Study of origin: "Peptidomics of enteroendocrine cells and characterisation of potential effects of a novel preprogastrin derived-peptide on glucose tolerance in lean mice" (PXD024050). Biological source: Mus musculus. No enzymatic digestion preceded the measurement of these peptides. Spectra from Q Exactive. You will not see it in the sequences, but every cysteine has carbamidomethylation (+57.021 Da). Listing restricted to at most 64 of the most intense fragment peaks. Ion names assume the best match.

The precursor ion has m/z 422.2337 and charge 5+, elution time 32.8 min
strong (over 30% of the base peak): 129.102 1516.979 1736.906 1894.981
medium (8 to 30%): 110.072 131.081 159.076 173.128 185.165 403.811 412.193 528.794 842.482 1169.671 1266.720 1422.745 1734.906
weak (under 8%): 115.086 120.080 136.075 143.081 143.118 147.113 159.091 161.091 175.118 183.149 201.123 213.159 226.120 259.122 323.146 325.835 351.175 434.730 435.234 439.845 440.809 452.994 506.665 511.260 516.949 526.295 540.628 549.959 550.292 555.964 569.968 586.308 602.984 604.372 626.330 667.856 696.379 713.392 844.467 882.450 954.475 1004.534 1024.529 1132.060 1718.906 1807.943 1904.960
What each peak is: 161.09 y2+ +AA | 412.19 y5+ +GGH | 511.26 y6+ +V | 696.38 y8+ +GK | 882.45 y9+ +W | 1024.53 y11+ +AA | 1422.75 y15+ | 555.96 y17+++ +DK | 1736.91 y18+ +A | 1807.94 y19+ +A | 1894.98 y20+ +S | 1004.53 y21++ +L | 213.16 b2+ +VL | 143.08 y2-H2O+ | 1718.91 y18-H2O+ | 185.17 a2+ | 131.08 int(SA-CO) | 159.08 int(SA) | 173.13 int(LS-CO) | 201.12 int(LS) | 323.15 int(GGHA) | 351.18 int(VGGH) | 110.07 Imm-H | 159.09 Imm-W
Possible identities:
1. VLSAADKGNVKAAWGKVGGHAA (almost certain, 99%)
Mods: none | Formula: C93H151N29O27 | Intensity explained: 50% | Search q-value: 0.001